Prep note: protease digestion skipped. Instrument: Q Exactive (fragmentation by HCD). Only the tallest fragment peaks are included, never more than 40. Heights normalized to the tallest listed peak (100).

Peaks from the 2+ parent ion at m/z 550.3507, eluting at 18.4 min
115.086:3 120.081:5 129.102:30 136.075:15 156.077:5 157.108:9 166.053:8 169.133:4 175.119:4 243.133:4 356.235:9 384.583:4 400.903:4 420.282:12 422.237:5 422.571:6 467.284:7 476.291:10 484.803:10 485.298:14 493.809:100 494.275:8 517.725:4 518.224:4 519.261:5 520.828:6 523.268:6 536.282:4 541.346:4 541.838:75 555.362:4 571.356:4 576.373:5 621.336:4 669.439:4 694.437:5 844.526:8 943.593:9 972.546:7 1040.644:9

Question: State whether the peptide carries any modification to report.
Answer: Nope.

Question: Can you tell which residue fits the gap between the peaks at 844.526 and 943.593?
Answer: The separation is 99.067, consistent with valine (V) at residue mass 99.068.

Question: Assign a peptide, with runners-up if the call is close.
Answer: RVSLVRKEL
P(correct): 0.99

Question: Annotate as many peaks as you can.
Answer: {"precursor-NH3++": 541.838, "b7++": 420.282, "b8++": 484.803, "b8-NH3++": 476.291, "b6++": 356.235, "y8": 943.593, "y7": 844.526, "b6-NH3": 694.437, "y2-H2O": 243.133, "precursor-H2O++": 541.346, "b5": 555.362}

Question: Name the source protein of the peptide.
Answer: Regulation of nuclear pre-mRNA domain-containing protein 1A (RPRD1A, Q96P16), residues 271 to 279.

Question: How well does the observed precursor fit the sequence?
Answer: Against the calculated m/z of 550.3509, the error is -0.4 ppm.

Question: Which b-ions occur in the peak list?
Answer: b5, b6, b7 and b8.

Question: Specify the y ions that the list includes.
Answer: y7 and y8.